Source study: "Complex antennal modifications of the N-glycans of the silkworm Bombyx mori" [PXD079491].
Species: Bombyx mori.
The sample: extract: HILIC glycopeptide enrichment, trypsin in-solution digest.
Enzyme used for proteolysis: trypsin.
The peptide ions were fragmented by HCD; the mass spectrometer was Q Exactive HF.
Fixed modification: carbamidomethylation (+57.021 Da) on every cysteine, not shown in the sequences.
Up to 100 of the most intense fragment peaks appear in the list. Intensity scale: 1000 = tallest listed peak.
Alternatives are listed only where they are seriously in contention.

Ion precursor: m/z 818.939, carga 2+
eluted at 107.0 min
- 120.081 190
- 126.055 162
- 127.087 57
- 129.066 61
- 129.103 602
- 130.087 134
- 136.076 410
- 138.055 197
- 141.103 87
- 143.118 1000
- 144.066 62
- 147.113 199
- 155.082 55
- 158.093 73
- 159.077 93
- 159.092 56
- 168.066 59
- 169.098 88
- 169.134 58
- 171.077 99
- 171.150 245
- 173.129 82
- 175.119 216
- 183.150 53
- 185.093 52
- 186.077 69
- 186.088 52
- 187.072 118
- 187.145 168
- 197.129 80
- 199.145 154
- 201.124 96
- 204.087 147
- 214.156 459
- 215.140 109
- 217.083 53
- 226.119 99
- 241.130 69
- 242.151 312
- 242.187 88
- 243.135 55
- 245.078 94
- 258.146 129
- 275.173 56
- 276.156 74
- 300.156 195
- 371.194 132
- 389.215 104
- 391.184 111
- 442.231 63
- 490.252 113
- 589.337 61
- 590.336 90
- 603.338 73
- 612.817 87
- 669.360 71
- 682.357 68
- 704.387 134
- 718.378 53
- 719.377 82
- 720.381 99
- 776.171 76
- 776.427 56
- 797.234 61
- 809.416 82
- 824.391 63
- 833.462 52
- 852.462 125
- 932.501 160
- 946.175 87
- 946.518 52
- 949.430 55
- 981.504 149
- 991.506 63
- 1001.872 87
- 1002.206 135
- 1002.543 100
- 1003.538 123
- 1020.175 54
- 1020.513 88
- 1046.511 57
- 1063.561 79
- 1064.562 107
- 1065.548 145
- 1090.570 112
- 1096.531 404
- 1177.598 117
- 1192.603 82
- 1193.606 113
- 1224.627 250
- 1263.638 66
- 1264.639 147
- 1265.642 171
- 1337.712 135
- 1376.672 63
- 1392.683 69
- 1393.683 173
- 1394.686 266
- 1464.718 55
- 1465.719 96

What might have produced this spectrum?
DAILKDEGLYSVSAR [near certain]

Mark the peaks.
136.076  Y immonium
158.093  y1-NH3
159.077  a2
175.119  y1
187.072  b2
300.156  b3
389.215  y7-H2O²⁺
612.817  y11²⁺
669.360  y12²⁺
682.357  y6
852.462  y8
981.504  y9
1096.531  y10
1224.627  y11
1337.712  y12